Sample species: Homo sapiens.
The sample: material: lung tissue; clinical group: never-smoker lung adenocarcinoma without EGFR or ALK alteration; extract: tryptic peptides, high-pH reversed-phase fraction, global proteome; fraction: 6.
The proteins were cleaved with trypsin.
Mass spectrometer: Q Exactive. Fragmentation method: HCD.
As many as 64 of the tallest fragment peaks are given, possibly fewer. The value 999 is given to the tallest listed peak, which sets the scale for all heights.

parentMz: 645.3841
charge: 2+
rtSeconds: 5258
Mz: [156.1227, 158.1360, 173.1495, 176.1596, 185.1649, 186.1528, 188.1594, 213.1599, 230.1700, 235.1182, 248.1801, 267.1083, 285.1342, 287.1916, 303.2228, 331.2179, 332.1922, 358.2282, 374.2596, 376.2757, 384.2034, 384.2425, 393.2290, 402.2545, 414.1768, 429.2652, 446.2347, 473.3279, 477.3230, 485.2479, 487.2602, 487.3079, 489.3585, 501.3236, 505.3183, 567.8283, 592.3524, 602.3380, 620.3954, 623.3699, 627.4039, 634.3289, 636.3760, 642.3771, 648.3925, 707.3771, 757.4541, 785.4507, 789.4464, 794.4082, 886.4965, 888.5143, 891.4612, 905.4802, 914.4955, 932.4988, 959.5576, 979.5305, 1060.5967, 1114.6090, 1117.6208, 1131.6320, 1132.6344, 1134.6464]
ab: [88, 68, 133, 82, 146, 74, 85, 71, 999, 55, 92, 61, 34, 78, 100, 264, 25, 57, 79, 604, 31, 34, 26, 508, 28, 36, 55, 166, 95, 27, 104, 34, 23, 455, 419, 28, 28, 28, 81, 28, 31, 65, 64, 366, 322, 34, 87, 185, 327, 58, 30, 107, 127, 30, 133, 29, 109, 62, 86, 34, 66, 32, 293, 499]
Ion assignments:
ion	m/z
y1	376.2757
y2	505.3183
y3	642.3771
y4	789.4464
y6	959.5576
b1	331.2179
b3	501.3236
b4	648.3925
b5	785.4507
b5(2+)	393.2290
b6	914.4955
y2-H2O	487.3079
a1	303.2228
a3	473.3279
a4	620.3954
a5	757.4541
a6	886.4965
p-H2O(2+)	636.3760
internal-HE	267.1083
internal-FH	285.1342
internal-FHE	414.1768
cleaved tag	230.1700
Peptide: (+229.16)-TGLFHEK(+229.16) (uncertain)
Precursor neutral mass: 1288.754 Da